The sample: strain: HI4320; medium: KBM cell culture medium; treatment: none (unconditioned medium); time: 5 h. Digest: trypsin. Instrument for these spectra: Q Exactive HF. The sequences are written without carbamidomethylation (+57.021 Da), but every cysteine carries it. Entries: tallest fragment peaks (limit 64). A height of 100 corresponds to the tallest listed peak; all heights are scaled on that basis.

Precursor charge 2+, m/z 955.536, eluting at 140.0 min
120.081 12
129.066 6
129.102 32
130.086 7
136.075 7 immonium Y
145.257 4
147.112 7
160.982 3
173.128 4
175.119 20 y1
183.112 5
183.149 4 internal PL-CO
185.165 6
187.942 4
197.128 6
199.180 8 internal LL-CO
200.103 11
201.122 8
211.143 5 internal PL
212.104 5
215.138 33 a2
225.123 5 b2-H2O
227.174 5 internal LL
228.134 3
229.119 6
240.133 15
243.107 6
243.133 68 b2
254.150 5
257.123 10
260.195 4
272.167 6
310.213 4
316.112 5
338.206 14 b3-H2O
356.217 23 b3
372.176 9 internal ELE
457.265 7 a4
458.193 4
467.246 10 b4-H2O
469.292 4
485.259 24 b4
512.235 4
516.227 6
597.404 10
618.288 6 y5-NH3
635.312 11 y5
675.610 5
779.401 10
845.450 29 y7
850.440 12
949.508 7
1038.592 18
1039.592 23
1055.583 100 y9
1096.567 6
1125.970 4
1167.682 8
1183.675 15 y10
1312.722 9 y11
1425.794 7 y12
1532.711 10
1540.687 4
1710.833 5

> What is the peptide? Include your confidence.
{"ELLELEKPLPLPAYER": 0.99}

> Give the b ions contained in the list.
b2, b3 and b4.

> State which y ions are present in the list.
y1, y5, y7, y9, y10, y11 and y12.

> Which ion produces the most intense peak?
The ion y9 accounts for m/z 1055.583: the last 9 residues (PLPLPAYER), charge 1+.